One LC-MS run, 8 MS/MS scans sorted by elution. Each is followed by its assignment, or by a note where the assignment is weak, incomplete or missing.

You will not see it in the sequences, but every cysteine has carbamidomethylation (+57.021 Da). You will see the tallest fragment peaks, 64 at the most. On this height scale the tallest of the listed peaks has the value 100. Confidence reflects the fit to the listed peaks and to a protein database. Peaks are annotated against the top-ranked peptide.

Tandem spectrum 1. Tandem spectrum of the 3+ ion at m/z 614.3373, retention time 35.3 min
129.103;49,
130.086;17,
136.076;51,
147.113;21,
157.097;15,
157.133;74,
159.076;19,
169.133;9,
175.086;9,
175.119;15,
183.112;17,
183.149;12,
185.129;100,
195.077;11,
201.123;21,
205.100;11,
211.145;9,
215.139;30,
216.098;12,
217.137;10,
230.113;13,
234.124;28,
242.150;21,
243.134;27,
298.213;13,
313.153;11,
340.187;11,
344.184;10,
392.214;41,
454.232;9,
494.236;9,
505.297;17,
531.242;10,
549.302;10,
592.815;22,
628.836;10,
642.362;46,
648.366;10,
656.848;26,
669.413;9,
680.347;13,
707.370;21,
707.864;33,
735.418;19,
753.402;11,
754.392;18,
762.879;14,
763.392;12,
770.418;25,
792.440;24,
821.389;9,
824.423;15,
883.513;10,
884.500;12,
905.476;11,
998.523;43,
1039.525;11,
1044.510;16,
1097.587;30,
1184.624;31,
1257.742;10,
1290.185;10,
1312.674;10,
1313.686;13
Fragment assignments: y1-H2O at 129.103, y1-NH3 at 130.086, y1 at 147.113, a2 at 157.133, int. TG at 159.076, b2 at 185.129, y2-NH3 at 201.123, int. LE-CO at 215.139, int. GAS at 216.098, int. TGA at 230.113, int. IQ at 242.150, int. LE at 243.134, b3 at 298.213, int. LET at 344.184, y4 at 392.214, int. DIQH at 494.236, y5 at 505.297, y10(2+) at 549.302, y11(2+) at 592.815, y6 at 642.362, y13(2+) at 656.848, y14(2+) at 707.370, y7-NH3 at 753.402, y15-H2O(2+) at 762.879, y15-NH3(2+) at 763.392, y7 at 770.418, y8 at 883.513, y9 at 998.523, y10 at 1097.587, y11 at 1184.624, y13 at 1312.674, y13+i at 1313.686
Top candidate: LALETGASVDIQHISSAK selected as M+1
Estimated confidence: near certain, 99%
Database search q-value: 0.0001; Protein's organism: Anaerostipes caccae

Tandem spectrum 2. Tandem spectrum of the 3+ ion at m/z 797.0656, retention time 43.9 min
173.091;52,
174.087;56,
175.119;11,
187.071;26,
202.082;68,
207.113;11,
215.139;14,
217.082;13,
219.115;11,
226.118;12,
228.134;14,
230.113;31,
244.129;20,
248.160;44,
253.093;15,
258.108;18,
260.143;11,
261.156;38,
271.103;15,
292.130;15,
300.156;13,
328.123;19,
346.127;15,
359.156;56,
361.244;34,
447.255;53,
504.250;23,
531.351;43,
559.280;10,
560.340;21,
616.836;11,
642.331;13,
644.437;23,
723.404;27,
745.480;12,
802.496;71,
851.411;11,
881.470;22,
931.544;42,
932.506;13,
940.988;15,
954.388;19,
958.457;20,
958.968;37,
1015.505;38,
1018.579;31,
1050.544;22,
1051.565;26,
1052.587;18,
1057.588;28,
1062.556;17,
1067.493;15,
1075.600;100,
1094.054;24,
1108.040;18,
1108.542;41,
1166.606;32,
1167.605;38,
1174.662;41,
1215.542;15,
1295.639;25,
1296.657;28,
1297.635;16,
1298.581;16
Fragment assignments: a2 at 174.087, int. EG at 187.071, b2 at 202.082, int. TL at 215.139, int. SE at 217.082, int. KD at 244.129, y2 at 248.160, int. MK at 260.143, b3-H2O at 271.103, int. GYA at 292.130, b4-H2O at 328.123, y3 at 361.244, int. KDLM(+15.99) at 504.250, y5 at 531.351, y6 at 644.437, y7 at 745.480, y8 at 802.496, y9 at 931.544, b9 at 954.388, y10 at 1018.579, y20(2+) at 1050.544, y11-H2O at 1057.588, b10 at 1067.493, y11 at 1075.600, y21(2+) at 1094.054, y12 at 1174.662
Top candidate: NSSGYAMKDLM(+15.99)VGSEGTLGIITK selected as M+1
Estimated confidence: very likely, 95%
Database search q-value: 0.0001; Protein's organism: Anaerostipes caccae

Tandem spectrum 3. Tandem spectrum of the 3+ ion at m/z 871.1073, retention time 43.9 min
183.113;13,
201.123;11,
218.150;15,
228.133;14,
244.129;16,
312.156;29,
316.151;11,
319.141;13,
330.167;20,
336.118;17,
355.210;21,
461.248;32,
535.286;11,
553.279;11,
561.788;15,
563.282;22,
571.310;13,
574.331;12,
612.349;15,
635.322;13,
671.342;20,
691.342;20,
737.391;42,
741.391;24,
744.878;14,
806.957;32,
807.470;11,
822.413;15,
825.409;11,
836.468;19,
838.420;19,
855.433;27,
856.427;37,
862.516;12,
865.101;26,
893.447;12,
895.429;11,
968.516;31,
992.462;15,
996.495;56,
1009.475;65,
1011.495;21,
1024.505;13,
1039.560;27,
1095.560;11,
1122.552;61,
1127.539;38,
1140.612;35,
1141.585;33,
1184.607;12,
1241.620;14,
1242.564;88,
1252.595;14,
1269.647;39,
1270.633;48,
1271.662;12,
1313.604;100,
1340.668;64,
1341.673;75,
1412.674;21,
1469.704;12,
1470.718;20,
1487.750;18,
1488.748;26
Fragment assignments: y2-NH3 at 201.123, y2 at 218.150, b2 at 244.129, int. FGN at 319.141, int. DGY at 336.118, y3 at 355.210, a5 at 535.286, b10(2+) at 561.788, b5 at 563.282, y5 at 612.349, b11(2+) at 635.322, b6 at 691.342, y6 at 741.391, b7 at 838.420, y7 at 855.433, b8 at 895.429, y8 at 968.516, b9-NH3 at 992.462, b9 at 1009.475, y9 at 1039.560, b10 at 1122.552, y10 at 1140.612, b11-NH3 at 1252.595, b12 at 1340.668, b12+i at 1341.673, b13 at 1469.704, y13-NH3 at 1470.718, y13 at 1487.750, y13+i at 1488.748
Top candidate: KDGYVQFGNIFAETALNEKEHAK selected as M+2
Estimated confidence: likely, 65%
Could also be: KDGYVQFGNIFAETALN(+0.98)EKEHAK selected as M+1 [long shot, 35%]
Protein's organism: Anaerostipes caccae

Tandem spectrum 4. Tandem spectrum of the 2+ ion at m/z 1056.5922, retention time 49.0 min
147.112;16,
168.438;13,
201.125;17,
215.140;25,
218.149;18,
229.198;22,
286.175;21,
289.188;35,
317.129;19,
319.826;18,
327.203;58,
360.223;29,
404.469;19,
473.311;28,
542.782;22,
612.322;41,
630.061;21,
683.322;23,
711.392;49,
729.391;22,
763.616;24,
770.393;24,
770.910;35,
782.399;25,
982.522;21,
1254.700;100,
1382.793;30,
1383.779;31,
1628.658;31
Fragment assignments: y1 at 147.112, y2-NH3 at 201.125, y2 at 218.149, y3 at 289.188, int. NMA at 317.129, b3 at 327.203, y4 at 360.223, y5 at 473.311, b6-H2O at 612.322, int. PLDDEL at 683.322, b7-H2O at 711.392, b7 at 729.391, b14(2+) at 770.393, y12 at 1254.700, y13 at 1382.793
Top candidate: VINMATVKPLDDELVIAAAK selected as M+1
Estimated confidence: very likely, 90%
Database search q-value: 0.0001; Protein's organism: Anaerostipes caccae

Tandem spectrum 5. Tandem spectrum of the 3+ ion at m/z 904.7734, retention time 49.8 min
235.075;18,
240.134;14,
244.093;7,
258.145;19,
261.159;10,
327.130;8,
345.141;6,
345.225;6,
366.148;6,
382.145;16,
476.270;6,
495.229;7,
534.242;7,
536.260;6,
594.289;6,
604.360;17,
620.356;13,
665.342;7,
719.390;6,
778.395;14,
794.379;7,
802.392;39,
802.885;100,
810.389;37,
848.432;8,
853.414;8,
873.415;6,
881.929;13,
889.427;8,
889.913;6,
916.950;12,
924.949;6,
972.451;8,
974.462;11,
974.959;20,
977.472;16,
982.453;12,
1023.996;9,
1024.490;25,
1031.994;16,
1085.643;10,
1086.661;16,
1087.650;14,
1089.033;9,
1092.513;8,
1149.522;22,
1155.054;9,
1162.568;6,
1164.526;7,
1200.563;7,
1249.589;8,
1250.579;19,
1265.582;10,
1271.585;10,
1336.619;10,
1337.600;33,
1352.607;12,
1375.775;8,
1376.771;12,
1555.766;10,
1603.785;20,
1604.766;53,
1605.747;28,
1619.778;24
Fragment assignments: int. SM(+15.99) at 235.075, b3-H2O at 240.134, int. DAG at 244.093, b3 at 258.145, int. FL at 261.159, int. DAGT at 345.141, y3 at 345.225, int. SM(+15.99)F at 382.145, y4 at 476.270, int. ISM(+15.99)F at 495.229, b5-H2O at 534.242, y5 at 604.360, b6 at 665.342, y6 at 719.390, y15-NH3(2+) at 794.379, y15(2+) at 802.885, y7 at 848.432, y16(2+) at 853.414, y17-NH3(2+) at 873.415, y17(2+) at 881.929, y19(2+) at 974.959, y8 at 977.472, y20(2+) at 1024.490, y9 at 1092.513, y10 at 1149.522, y11 at 1250.579, y24(2+) at 1271.585, y12 at 1337.600, y15 at 1604.766
Top candidate: GISM(+15.99)FLVDAGTPGLSTGN(+0.98)EEDKMGIR
Estimated confidence: near certain, 99%
Error: +7.4 ppm; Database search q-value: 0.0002; Protein's organism: Anaerostipes caccae

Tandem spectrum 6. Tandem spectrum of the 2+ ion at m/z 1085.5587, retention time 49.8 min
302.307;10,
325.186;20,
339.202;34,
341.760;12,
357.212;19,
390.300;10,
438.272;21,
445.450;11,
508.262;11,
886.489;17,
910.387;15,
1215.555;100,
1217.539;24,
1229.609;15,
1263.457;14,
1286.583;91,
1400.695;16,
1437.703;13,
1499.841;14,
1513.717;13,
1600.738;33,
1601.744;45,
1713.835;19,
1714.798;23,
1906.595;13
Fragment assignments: b4-H2O at 339.202, b4 at 357.212, b5-H2O at 438.272, y4 at 508.262, y10 at 1215.555, y11 at 1286.583, y13 at 1513.717, y14 at 1600.738, y14+i at 1601.744, y15 at 1713.835
Top candidate: GVISVLSNIAPQETHDMVMK selected as M+1
Estimated confidence: very likely, 90%
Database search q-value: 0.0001; Protein's organism: Anaerostipes caccae

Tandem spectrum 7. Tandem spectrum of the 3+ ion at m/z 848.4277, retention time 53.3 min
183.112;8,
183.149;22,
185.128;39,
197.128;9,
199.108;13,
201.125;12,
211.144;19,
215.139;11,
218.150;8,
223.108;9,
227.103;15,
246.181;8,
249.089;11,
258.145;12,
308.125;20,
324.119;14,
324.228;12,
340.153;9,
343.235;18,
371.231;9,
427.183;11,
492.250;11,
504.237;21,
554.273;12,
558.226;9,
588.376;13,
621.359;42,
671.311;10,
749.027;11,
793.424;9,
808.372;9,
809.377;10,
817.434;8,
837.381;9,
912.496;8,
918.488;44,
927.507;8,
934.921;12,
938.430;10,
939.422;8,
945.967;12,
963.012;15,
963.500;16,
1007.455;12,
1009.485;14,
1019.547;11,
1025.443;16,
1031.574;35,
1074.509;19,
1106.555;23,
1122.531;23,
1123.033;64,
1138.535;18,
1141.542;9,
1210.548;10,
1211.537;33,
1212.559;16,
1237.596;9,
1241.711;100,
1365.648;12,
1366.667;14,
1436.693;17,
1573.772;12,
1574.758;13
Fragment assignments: b2 at 185.128, y2 at 246.181, int. LIP at 324.228, int. PEEA at 427.183, y4 at 492.250, int. PEEAM at 558.226, int. PEEAML at 671.311, b15-H2O(2+) at 793.424, y7 at 837.381, y8 at 938.430, y9-H2O at 1007.455, y18(2+) at 1009.485, y9 at 1025.443, b20-NH3(2+) at 1074.509, y20(2+) at 1122.531, y20(2+)+i at 1123.033, y10 at 1138.535, y11 at 1237.596, y12 at 1365.648, y13 at 1436.693, y14 at 1573.772
Top candidate: ALIPEEAMLHAQVLSTETDDMVK selected as M+2
Estimated confidence: near certain, 99%
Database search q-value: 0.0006; Protein's organism: Anaerostipes caccae

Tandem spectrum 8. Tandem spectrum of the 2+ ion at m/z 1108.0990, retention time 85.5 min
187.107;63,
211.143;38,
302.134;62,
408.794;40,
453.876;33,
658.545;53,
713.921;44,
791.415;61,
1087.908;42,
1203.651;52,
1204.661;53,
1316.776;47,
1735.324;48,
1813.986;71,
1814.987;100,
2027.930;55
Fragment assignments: b2 at 187.107, b3 at 302.134, y7 at 791.415, y11 at 1203.651, y11+i at 1204.661, y17 at 1813.986, y17+i at 1814.987
Top candidate: SVDVPLETGILAIDAMFPIGR selected as M+1
Estimated confidence: very likely, 85%
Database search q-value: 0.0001; Protein's organism: Anaerostipes caccae

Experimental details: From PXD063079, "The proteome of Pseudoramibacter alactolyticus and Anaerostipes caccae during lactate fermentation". The study's record names Anaerostipes caccae and Pseudoramibacter alactolyticus. Conditions of this sample: material: cells; time: mid-exponential phase. Protease used: trypsin. Note that the data were acquired on Q Exactive with HCD fragmentation.